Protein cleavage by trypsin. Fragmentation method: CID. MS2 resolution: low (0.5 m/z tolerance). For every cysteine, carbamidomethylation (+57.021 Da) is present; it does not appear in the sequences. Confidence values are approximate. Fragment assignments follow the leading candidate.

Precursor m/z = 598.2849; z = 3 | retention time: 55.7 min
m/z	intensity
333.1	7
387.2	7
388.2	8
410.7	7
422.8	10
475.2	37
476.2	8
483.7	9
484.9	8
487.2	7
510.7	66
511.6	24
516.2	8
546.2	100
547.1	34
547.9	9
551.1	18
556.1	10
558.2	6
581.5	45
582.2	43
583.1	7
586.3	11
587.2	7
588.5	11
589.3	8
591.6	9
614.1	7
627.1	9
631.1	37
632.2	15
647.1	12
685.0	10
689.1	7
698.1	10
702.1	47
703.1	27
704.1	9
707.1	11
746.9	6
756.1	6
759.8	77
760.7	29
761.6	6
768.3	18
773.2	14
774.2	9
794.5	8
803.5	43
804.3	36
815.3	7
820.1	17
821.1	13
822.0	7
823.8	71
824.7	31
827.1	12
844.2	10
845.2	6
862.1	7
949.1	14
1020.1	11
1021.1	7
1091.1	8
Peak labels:
388.2  y3
516.2  y4
631.1  y5
702.1  y6
773.2  y7
387.2  y7 2+
844.2  y8
422.8  y8 2+
487.2  y9 2+
707.1  b5
820.1  b6
949.1  b7
475.2  b7 2+
1020.1  b8
510.7  b8 2+
1091.1  b9
546.2  b9 2+
581.5  b10 2+
759.8  b13 2+
823.8  b14 2+
614.1  y5-NH3
756.1  y7-NH3
689.1  b5-H2O
632.2  y5 isotope
845.2  y8 isotope
1021.1  b8 isotope
First choice: LCCLCIEAAADQIQK
Confidence: very high, 99%
PTMs: only the fixed ones; Elemental formula: C73H125N21O25S3; Intensity explained: 55%; Bond coverage: 10 of 14; Observed mass: 1791.833 Da